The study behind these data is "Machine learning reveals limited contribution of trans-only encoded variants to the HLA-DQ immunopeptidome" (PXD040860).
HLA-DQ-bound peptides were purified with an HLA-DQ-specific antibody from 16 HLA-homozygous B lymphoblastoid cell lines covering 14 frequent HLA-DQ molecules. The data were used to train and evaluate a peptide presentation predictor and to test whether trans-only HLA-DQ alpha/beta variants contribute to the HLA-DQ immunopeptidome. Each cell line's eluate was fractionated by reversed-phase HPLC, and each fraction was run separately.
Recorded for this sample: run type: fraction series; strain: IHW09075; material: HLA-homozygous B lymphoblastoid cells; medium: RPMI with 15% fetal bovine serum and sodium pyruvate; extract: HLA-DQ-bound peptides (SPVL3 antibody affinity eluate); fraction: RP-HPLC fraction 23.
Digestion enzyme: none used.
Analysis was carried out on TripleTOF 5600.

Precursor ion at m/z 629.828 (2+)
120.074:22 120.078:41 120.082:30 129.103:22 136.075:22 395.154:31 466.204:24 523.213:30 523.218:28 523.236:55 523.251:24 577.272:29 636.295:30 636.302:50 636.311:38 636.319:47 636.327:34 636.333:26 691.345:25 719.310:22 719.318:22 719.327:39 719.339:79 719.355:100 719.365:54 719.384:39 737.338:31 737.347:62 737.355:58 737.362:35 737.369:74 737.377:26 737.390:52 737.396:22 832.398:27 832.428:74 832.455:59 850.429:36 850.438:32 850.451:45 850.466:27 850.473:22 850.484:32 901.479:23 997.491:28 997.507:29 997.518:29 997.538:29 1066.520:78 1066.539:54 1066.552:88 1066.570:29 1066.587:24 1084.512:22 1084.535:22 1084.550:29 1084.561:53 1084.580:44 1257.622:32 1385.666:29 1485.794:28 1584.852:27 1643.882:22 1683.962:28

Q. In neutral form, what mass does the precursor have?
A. The neutral mass is 1257.641 Da, from (m/z − 1.00728) × 2.

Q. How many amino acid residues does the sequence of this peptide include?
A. 13 residues long.

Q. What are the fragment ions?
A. {"b8-H2O": 719.355, "b9-H2O": 832.428, "b8": 737.355, "b11-H2O": 1066.539, "b7": 636.311, "b9": 850.438, "immonium F": 120.082, "b10": 997.507, "b6": 523.218, "b5": 466.204, "b11": 1084.535}

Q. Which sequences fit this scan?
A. AAHDAGITIFSVG
Confidence in the match: 0.99
Runners-up: none

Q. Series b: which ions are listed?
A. b5, b6, b7, b8, b9, b10 and b11.

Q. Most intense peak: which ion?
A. Peak m/z 719.355 -> b8-H2O: the first 8 residues (AAHDAGIT), charge 1+ after loss of water.

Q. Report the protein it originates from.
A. Cochlin (COCH, O43405), residues 488 to 500.